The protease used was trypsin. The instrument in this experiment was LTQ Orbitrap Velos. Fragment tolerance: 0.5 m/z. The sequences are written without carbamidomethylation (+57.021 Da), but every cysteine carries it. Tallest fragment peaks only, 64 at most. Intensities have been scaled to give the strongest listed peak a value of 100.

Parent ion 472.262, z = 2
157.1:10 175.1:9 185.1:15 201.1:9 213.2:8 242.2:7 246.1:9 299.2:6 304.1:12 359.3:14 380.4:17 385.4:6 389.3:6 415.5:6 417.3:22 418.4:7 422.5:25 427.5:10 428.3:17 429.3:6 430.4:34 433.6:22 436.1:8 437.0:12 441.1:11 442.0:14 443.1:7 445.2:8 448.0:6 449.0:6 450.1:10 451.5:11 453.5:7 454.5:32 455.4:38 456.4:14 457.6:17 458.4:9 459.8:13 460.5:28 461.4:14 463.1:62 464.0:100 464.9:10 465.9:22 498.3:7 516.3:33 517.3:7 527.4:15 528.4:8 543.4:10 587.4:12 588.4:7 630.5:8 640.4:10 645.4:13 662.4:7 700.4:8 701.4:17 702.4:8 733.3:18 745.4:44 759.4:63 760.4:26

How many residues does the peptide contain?
The peptide has 8 residues.

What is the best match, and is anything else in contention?
AINEVLER
Match probability: 0.99

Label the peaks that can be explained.
175.1  y1
304.1  y2
417.3  y3
516.3  y4
645.4  y5
759.4  y6
380.4  y6^2+
437.0  y7^2+
185.1  b2
299.2  b3
428.3  b4
527.4  b5
640.4  b6
498.3  y4-H2O
157.1  a2 or y1-H2O
463.1  parent-H2O^2+
418.4  y3 isotope
429.3  b4 isotope
517.3  y4 isotope
760.4  y6 isotope